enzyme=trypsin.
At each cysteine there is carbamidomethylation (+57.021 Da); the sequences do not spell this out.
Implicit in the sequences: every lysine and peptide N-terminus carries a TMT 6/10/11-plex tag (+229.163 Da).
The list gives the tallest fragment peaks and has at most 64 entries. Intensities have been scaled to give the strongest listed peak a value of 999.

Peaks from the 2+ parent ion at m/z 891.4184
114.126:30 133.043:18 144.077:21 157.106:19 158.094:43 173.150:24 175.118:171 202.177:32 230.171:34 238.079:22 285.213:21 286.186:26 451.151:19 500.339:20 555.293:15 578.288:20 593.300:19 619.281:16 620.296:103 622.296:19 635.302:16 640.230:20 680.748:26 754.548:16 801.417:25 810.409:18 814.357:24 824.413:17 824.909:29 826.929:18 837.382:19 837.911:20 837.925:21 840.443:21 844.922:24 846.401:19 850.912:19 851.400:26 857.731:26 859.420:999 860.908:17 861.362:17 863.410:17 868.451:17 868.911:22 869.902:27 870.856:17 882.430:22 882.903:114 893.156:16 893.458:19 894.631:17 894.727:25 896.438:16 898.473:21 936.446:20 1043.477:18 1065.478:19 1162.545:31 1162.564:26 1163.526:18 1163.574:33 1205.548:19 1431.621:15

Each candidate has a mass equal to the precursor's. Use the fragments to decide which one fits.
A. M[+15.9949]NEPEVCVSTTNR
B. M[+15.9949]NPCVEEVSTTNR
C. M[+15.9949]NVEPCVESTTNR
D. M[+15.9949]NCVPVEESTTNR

Best fit: A

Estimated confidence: 0.99
Peak labels: 175.118 (y1+) | 578.288 (y5+) | 837.382 (y7+) | 936.446 (y8+) | 1065.478 (y9+) | 1162.545 (y10+) | 620.296 (b3+) | 846.401 (b5+) | 157.106 (y1-H2O+) | 158.094 (y1-NH3+) | 859.420 (prec-CH4SO++) | 882.430 (prec-H2O++) | 882.903 (prec-NH3++) | 133.043 (imm C(cam)) | 230.171 (cleaved tag)